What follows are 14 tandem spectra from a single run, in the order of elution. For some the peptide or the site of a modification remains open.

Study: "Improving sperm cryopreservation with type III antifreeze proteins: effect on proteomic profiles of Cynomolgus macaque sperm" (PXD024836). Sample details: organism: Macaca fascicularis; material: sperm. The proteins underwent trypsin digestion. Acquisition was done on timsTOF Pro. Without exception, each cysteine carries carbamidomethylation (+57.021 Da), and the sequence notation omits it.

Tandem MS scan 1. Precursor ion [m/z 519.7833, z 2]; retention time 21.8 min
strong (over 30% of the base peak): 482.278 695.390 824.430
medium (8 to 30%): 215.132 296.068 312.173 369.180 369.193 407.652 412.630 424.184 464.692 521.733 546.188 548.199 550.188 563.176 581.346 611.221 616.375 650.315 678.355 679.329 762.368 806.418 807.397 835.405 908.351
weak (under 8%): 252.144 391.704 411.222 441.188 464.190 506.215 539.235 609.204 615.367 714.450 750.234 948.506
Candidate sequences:
1) TLENVIGHR, probability 0.99
Identified fragments:
m/z 824.430: y7
m/z 695.390: y6
m/z 482.278: y4
m/z 581.346: y5
m/z 807.397: y7-NH3
m/z 369.193: y3
m/z 806.418: y7-H2O
m/z 678.355: y6-NH3
m/z 312.173: y2
m/z 441.188: b4-NH3

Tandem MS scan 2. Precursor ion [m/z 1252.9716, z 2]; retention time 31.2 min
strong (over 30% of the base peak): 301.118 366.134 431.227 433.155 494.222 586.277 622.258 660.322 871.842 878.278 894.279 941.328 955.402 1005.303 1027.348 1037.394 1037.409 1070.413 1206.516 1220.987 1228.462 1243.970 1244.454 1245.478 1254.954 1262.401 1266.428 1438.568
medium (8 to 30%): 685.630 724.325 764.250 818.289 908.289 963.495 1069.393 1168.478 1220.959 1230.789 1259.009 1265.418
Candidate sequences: not identified

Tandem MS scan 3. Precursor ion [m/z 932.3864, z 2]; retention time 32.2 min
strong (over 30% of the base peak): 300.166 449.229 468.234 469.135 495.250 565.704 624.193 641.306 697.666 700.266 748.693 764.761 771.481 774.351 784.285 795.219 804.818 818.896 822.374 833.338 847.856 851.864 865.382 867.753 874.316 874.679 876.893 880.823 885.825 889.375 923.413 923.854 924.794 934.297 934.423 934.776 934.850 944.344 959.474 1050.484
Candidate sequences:
1) TPGPAAYYVEDCYN[+0.9840]SR, probability 0.40
2) other, probability 0.60
Identified fragments:
m/z 944.344: y7
m/z 833.338: y14++
m/z 700.266: y5
m/z 495.250: b6

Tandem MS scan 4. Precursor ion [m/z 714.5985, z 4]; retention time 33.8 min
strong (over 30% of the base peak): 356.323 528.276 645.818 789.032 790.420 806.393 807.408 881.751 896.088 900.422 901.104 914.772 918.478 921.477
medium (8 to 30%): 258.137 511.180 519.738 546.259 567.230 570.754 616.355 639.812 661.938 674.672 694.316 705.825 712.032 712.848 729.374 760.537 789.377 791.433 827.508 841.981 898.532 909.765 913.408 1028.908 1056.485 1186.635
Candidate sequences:
1) LGSFSDDLHK[+43.0058]TPGPAAYHQTDVQVTK, probability 0.35
2) other, probability 0.65
Identified fragments:
m/z 806.393: y15++
m/z 528.276: y9++
m/z 914.772: y25+++
m/z 918.478: y8
m/z 790.420: y7
m/z 729.374: y13++
m/z 712.032: y19+++

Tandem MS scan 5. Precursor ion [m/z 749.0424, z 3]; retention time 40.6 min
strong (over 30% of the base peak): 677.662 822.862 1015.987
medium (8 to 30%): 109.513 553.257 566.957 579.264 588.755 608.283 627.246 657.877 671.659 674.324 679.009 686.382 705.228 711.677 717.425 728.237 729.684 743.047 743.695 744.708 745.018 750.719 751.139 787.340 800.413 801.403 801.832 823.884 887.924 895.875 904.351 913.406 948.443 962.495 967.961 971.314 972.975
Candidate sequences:
1) LTPGLTHTMEQHVDPEALQK, probability 0.60
2) other, probability 0.40
Identified fragments:
m/z 1015.987: y18++
m/z 800.413: y7
m/z 743.047: prec-H2O+++

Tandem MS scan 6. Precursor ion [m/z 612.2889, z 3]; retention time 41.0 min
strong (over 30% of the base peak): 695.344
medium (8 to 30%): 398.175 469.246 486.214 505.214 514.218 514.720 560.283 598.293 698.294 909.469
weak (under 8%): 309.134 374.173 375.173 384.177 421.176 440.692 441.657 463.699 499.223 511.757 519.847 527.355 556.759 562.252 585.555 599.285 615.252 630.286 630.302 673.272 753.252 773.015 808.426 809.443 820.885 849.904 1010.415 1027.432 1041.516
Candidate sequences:
1) HGPGHET[-18.0106]PMTIPEFFR, probability 0.70
2) HGPGHE[-18.0106]TPMTIPEFFR, probability 0.05
3) other, probability 0.25
Identified fragments (top candidate):
m/z 695.344: y5
m/z 909.469: y7
m/z 505.214: b10-H2O++
m/z 469.246: y3
m/z 598.293: y4
m/z 514.218: b10++
m/z 560.283: y9-H2O++
m/z 486.214: b5
m/z 398.175: b8++
m/z 698.294: b7
m/z 1027.432: b10
m/z 808.426: y6
m/z 463.699: b9++
m/z 421.176: int PGHE
m/z 820.885: y14++
m/z 511.757: y8-H2O++
m/z 615.252: b6

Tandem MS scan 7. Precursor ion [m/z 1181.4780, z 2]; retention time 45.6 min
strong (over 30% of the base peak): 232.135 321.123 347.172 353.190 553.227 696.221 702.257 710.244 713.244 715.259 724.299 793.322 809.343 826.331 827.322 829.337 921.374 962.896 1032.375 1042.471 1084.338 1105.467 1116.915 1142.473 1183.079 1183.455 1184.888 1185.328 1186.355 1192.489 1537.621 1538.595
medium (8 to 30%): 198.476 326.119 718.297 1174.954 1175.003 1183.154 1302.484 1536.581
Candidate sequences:
1) SSYTNCLPSCSPSCWDLDGR, probability 0.90
Identified fragments:
m/z 826.331: b7
m/z 232.135: y2
m/z 1105.467: y9
m/z 347.172: y3
m/z 713.244: b6
m/z 921.374: y7
m/z 1192.489: y10
m/z 696.221: b6-NH3
m/z 553.227: b5
m/z 1536.581: y13

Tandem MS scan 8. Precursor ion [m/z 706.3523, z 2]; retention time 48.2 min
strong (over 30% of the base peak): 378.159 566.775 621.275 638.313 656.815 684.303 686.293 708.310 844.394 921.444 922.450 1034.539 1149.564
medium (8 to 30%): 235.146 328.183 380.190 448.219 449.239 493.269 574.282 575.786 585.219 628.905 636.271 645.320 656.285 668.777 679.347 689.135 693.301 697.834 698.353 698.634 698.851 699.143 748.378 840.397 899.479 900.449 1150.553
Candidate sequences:
1) VYDLT[-18.0106]SLAQEYK, probability 0.20
2) VYDLTS[-18.0106]LAQEYK, probability 0.20
3) other, probability 0.60
Identified fragments (top candidate):
m/z 1149.564: y10
m/z 638.313: y5
m/z 1034.539: y9
m/z 378.159: b3
m/z 656.815: y11++
m/z 566.775: y10-NH3++
m/z 621.275: y5-NH3
m/z 921.444: y8
m/z 574.282: b5
m/z 235.146: a2
m/z 697.834: prec-NH3++

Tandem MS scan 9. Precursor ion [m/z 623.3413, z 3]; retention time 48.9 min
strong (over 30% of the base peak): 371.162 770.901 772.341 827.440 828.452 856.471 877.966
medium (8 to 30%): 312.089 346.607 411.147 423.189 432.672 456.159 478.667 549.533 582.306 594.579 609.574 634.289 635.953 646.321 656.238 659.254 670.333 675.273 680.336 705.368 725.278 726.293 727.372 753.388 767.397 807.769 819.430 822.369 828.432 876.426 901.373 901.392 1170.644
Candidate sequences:
1) ITINQQWKPIEELQK, probability 0.90
Identified fragments:
m/z 856.471: y7
m/z 877.966: y14++
m/z 827.440: y13++
m/z 371.162: int NQQ
m/z 770.901: y12++
m/z 582.306: int PIEEL
m/z 646.321: y5
m/z 1170.644: y9
m/z 705.368: y11-NH3++

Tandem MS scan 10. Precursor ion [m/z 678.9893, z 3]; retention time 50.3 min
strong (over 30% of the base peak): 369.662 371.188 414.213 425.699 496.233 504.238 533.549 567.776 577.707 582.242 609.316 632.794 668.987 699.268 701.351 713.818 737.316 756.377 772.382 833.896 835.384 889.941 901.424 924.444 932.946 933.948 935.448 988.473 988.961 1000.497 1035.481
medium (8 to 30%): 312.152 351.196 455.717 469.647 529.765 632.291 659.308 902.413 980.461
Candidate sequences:
1) ST[-18.0106]SLNDHLGQVEYIFSDK, probability 0.50
2) S[-18.0106]TSLNDHLGQVEYIFSDK, probability 0.35
3) other, probability 0.15
Identified fragments (top candidate):
m/z 496.233: y4
m/z 924.444: y16-NH3++
m/z 901.424: y7
m/z 772.382: y6
m/z 567.776: b11++
m/z 425.699: b8++
m/z 1000.497: y8
m/z 609.316: y5
m/z 1035.481: b10
m/z 932.946: y16++
m/z 713.818: b13++
m/z 835.384: b15-NH3++
m/z 582.242: b6-H2O
m/z 371.188: b4
m/z 737.316: b7
m/z 632.291: b12++

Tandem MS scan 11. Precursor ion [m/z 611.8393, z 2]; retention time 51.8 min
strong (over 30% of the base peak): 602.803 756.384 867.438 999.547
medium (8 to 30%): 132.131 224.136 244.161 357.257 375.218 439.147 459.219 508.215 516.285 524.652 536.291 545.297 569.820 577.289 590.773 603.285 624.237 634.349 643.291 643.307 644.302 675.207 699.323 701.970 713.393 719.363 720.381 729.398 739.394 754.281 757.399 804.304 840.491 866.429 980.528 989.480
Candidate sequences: not identified

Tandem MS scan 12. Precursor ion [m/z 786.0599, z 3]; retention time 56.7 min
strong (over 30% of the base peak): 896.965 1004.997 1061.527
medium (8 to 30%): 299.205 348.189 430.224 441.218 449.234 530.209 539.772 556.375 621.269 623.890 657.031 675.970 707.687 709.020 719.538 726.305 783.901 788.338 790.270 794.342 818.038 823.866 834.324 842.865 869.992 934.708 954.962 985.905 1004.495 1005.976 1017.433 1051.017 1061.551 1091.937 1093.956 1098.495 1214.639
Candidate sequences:
1) AYITDGGLN[+0.9840]HVWDQETPVVLK, probability 0.45
2) other, probability 0.55
Identified fragments:
m/z 1004.997: y18++
m/z 896.965: y16++
m/z 348.189: b3
m/z 1061.551: y19++
m/z 449.234: b4
m/z 1214.639: y10

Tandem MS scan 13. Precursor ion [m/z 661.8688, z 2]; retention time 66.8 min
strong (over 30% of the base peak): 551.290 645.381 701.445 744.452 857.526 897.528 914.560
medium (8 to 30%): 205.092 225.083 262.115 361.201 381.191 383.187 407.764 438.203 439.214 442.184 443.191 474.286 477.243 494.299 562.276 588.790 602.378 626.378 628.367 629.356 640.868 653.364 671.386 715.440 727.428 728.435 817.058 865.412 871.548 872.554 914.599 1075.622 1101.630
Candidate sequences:
1) GFGFGLVK[+43.0058]LDVK, probability 0.40
2) other, probability 0.60
Identified fragments:
m/z 914.560: y8
m/z 744.452: y6
m/z 645.381: y5
m/z 897.528: y8-NH3
m/z 474.286: y4
m/z 262.115: b3
m/z 361.201: y3
m/z 205.092: b2
m/z 727.428: y6-NH3

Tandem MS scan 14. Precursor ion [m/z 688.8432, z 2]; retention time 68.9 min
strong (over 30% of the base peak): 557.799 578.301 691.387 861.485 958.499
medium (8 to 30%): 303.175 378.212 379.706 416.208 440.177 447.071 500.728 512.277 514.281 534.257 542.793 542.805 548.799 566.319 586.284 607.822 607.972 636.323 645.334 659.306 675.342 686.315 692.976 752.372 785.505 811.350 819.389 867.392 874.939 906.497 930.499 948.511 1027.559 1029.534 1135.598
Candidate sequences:
1) DFSPS[-18.0106]GILGAFQR, probability 0.85
2) other, probability 0.15
Identified fragments:
m/z 557.799: y11++
m/z 691.387: y6
m/z 578.301: y5
m/z 861.485: y8
m/z 514.281: y10++
m/z 303.175: y2
m/z 548.799: y11-H2O++
m/z 686.315: b7
m/z 930.499: y9
m/z 1027.559: y10